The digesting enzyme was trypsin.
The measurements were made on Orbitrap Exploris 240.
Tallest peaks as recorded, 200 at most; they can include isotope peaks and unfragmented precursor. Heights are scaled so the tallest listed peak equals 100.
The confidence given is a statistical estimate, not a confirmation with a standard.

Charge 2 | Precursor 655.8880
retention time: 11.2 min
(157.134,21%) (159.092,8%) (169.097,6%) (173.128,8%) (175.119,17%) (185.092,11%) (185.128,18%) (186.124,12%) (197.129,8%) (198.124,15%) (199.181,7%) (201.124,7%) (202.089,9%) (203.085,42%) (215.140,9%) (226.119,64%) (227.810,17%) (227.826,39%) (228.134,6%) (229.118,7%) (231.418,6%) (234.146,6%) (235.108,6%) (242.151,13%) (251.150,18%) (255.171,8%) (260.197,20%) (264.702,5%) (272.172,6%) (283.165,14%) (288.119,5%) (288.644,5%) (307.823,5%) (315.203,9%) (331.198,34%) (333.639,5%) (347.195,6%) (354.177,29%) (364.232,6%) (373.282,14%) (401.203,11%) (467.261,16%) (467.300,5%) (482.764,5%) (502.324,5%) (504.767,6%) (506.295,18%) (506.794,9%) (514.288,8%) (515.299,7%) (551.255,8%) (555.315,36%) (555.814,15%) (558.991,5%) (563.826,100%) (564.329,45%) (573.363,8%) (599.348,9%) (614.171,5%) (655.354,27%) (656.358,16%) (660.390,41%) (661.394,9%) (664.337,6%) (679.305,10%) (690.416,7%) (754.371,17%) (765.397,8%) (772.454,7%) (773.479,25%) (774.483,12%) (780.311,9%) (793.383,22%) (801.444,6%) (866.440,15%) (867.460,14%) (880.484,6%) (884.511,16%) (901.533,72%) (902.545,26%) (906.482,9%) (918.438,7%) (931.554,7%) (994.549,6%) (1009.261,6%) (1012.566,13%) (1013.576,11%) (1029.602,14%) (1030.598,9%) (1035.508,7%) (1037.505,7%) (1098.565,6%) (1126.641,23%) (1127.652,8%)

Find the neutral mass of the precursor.
By the relation M = (m/z − 1.00728) × 2, M is 1309.761 Da.

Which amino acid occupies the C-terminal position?
K, that is, lysine.

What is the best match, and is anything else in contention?
LAPQQISAEILK (99%)

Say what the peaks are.
y2	260.197
y3	373.282
y4	502.324
y5	573.363
y6	660.390
y7	773.479
y8	901.533
y9	1029.602
y9²⁺	515.299
y10	1126.641
y10²⁺	563.826
y11²⁺	599.348
b2	185.128
y8-NH3	884.511
y9-NH3	1012.566
y9-H2O²⁺	506.295
y10-NH3²⁺	555.315
a2	157.134
internal SAE	288.119
internal PQQ	354.177
internal ISAE	401.203
internal PQQI	467.261
y9-H2O²⁺ 13C	506.794
y10-NH3²⁺ 13C	555.814
y10²⁺ 13C	564.329
y6 13C	661.394
y7 13C	774.483
y8 13C	902.545
y9-NH3 13C	1013.576
y9 13C	1030.598
y10 13C	1127.652
Probable co-eluting peptide: HGVQELEIELQSQLSKK, charge 3, m/z 656.03; its peaks: b5 551.255, y6 690.416, b7 793.383, y8 931.554, b9 1035.508